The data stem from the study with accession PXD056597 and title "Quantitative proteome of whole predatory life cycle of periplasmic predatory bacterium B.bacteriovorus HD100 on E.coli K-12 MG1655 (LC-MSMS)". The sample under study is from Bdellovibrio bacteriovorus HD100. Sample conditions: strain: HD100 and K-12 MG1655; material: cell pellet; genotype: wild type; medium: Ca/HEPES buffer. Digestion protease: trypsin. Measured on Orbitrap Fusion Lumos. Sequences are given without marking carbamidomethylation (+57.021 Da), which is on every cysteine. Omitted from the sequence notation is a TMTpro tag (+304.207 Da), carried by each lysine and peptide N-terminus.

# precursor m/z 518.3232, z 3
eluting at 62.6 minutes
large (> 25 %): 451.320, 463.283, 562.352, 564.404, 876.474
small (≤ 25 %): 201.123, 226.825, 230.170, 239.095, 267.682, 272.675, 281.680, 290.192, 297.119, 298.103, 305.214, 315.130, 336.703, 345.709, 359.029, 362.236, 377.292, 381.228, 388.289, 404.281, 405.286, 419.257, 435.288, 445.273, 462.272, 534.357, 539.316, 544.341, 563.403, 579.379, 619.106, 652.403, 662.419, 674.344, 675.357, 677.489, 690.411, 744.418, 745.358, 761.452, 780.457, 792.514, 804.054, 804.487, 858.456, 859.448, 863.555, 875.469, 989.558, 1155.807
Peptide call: GTVQADILK (confidence 99%)
Mass error: -0.2 ppm | Bond coverage: 8 of 8 | Source protein: Fused isobutyryl-CoA mutase (icmF, Q6MLZ8) | Position in protein: 712-720 | Protein's organism: Bdellovibrio bacteriovorus | Observed mass: 1551.948 Da
Peak annotations: {"451.32": "y(1) +K", "564.40": "y(2) +L", "677.49": "y(3) +I", "792.51": "y(4) +D", "863.56": "y(5) +A", "362.24": "b(1) +G", "463.28": "b(2) +T", "562.35": "b(3) +V", "690.41": "b(4) +Q", "761.45": "b(5) +A", "876.47": "b(6) +D", "989.56": "b(7) +I", "445.27": "b(2)-H2O", "544.34": "b(3)-H2O", "744.42": "b(5)-NH3", "858.46": "b(6)-H2O", "859.45": "b(6)-NH3", "435.29": "a(2)", "534.36": "a(3)", "662.42": "a(4)", "201.12": "internal-TV", "315.13": "internal-QAD", "305.21": "tag ion"}